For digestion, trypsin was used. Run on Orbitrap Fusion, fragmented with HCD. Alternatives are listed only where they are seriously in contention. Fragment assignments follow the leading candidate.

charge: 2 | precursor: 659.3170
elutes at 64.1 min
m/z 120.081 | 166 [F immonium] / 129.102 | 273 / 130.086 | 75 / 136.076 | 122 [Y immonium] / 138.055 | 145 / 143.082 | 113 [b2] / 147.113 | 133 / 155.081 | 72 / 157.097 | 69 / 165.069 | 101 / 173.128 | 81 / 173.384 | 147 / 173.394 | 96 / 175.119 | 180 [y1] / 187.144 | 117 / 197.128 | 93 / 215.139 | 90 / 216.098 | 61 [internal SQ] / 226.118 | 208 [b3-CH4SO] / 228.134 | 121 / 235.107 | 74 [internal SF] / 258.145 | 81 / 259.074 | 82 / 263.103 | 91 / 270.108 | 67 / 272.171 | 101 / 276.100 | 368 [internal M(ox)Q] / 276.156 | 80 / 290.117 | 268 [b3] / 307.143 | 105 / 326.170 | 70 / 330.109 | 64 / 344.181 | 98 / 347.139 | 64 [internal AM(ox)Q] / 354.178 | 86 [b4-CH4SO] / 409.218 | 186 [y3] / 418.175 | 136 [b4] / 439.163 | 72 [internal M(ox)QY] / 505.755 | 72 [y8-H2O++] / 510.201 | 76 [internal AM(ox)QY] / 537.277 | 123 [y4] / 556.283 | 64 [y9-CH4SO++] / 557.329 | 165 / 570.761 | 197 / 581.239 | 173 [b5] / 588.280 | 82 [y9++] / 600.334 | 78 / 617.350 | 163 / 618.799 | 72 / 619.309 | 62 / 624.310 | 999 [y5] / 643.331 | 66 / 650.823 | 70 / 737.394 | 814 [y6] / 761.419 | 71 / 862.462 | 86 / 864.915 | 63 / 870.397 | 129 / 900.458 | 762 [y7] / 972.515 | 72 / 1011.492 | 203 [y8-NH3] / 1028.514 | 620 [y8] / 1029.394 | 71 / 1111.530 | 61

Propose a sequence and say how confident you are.
AAM(ox)QYLSQSFR (prob. 99%)

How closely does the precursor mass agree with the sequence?
The calculated m/z is 659.3164, so the error is +0.9 ppm.

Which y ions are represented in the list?
y1, y3, y4, y5, y6, y7, y8 and y9.

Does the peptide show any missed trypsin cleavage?
No missed cleavages.